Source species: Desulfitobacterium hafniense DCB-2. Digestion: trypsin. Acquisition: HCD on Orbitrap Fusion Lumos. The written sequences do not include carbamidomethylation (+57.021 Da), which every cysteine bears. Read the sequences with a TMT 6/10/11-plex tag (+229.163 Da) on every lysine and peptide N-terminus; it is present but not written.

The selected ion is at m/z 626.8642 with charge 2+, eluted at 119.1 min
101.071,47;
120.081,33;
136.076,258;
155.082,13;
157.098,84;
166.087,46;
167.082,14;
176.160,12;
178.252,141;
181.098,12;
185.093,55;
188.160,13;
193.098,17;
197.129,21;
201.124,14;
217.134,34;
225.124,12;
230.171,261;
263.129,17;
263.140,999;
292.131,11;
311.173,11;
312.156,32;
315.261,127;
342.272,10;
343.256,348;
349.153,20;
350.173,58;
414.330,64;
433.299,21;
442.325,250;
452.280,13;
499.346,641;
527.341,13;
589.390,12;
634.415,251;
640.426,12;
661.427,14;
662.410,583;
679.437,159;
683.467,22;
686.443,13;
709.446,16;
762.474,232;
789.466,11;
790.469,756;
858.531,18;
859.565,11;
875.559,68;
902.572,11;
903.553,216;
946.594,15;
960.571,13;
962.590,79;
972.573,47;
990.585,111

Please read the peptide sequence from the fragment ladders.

With m/z 626.8642 and charge 2+, the precursor has a neutral mass of 1251.714 Da.

y series, reading in from the C-terminus, initial value water plus a proton (19.018):
y1 166.087: +147.069 = F
y2 263.140: +97.053 = P
y3 350.173: +87.033 = S
Final y -> MH+: 902.55 = residues left unassigned

b series read N-terminus first; origin at a proton (1.007):
b1 343.256: +342.249 = L/I with the terminal +229.16
b2 442.325: +99.069 = V
b3 499.346: +57.021 = G
b4 662.410: +163.064 = Y
b5 790.469: +128.059 = Q
b6 903.553: +113.084 = L/I
b7 990.585: +87.032 = S
The gap from the last b ion to the whole peptide (MH+, less water) is 244.13, which corresponds to maybe F + P, or L/I + M; order not shown

The peptide comes out as LVGYQLSPF, calculated mass 1251.707 Da. Telling L from I takes more than these masses.

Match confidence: very high, 99%
Labelled peaks: 166.087 -> y1; 263.140 -> y2; 350.173 -> y3; 343.256 -> b1; 442.325 -> b2; 499.346 -> b3; 662.410 -> b4; 790.469 -> b5; 903.553 -> b6; 990.585 -> b7; 972.573 -> b7-18; 315.261 -> a1; 414.330 -> a2; 634.415 -> a4; 762.474 -> a5; 875.559 -> a6; 962.590 -> a7; 157.098 -> internal VG; 167.082 -> internal SP-18; 185.093 -> internal SP; 201.124 -> internal LS; 292.131 -> internal YQ; 349.153 -> internal GYQ; 101.071 -> Imm-Q; 120.081 -> Imm-F; 136.076 -> Imm-Y; 230.171 -> cleaved tag